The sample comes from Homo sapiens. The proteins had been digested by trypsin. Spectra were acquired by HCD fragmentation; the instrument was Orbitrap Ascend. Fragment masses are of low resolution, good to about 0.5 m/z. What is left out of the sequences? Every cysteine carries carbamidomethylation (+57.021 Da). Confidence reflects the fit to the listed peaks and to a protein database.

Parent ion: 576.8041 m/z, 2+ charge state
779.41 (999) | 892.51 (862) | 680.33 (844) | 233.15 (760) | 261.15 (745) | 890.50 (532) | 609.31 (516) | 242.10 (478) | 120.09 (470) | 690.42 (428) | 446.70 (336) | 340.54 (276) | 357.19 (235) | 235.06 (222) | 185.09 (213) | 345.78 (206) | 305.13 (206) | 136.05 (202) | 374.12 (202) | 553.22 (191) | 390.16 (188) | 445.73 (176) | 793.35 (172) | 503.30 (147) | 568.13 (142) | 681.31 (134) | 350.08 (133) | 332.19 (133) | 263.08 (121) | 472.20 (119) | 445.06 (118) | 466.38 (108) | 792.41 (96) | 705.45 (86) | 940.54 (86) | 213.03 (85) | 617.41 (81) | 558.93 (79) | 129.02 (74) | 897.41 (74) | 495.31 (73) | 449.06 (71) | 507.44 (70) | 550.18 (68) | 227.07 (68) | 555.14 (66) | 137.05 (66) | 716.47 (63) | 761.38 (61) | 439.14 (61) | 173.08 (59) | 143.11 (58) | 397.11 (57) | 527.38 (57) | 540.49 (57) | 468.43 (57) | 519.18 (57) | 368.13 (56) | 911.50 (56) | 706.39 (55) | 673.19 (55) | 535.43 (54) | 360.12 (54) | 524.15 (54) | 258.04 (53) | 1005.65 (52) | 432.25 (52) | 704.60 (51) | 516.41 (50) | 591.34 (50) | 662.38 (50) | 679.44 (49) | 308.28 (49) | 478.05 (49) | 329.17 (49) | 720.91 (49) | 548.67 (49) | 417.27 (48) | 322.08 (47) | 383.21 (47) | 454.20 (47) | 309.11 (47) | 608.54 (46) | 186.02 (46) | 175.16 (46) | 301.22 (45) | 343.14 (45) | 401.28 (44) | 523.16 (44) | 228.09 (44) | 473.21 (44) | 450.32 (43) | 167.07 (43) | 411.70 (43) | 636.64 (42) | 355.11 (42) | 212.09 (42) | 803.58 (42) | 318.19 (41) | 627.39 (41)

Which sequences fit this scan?
FLIVAHDDGR[Label:13C(6)15N(4)] (99%)

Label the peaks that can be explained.
185.09,y1+
233.15,a2+
242.10,y2+
261.15,b2+
305.13,y5++
357.19,y3+
374.12,b3+
390.16,y7++
446.70,y8++
454.20,y4-H2O+
472.20,y4+
503.30,y9++
516.41,a5+
568.13,precursor-H2O++
591.34,y5-H2O+
609.31,y5+
662.38,y6-H2O+
680.33,y6+
681.31,y6+ 13C
761.38,y7-H2O+
779.41,y7+
892.51,y8+
911.50,b8+
940.54,a9+

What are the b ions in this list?
b2, b3 and b8.

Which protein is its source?
Fascin (FSCN1, Q16658), residues 91 to 100.